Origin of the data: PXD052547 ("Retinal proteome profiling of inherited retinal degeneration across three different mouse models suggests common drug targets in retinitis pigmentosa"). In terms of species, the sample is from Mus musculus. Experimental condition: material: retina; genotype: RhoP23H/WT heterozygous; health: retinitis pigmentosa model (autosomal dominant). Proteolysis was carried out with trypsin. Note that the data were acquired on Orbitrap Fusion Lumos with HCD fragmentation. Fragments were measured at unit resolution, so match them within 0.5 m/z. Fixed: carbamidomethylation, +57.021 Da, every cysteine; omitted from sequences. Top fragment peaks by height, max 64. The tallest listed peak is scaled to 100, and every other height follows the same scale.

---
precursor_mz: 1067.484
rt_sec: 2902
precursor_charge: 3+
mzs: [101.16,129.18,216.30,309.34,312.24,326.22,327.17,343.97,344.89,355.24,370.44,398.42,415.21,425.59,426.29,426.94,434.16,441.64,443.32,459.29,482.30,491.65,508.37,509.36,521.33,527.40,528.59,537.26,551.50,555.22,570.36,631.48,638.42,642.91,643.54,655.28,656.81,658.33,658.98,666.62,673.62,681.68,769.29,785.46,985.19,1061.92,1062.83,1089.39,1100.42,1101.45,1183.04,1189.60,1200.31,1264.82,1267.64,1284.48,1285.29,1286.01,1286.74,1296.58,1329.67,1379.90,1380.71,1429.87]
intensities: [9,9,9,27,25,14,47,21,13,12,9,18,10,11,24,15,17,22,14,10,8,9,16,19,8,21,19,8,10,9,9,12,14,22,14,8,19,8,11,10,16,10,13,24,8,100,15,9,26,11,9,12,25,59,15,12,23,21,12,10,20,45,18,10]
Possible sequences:
1. QSQVTEEEAAAAQ(deam)TEGPSTPSSFPAQEEHR	45%
2. QSQVTEEEAAAAQTEGPSTPSSFPAQEEHR at M+1	20%
3. QSQVTEEEAAAAQTEGPSTPSSFPAQ(deam)EEHR	15%
4. something unlisted	20%
Fragment matches under the best match: 1061.92 (p-H2O+++); 1264.82 (y24++); 327.17 (b3-NH3); 1379.90 (y26++); 1100.42 (y9 or y21++); 1200.31 (y23++); 312.24 (y2); 426.29 (b4-NH3); 785.46 (b7-NH3 or y14++); 642.91 (y11++); 527.40 (b5-NH3); 1267.64 (y11-NH3); 443.32 (b4); 326.22 (b3-H2O); 769.29 (y6); 1284.48 (y11); 570.36 (y4); 216.30 (b2); 101.16 (a1); 655.28 (b6-H2O)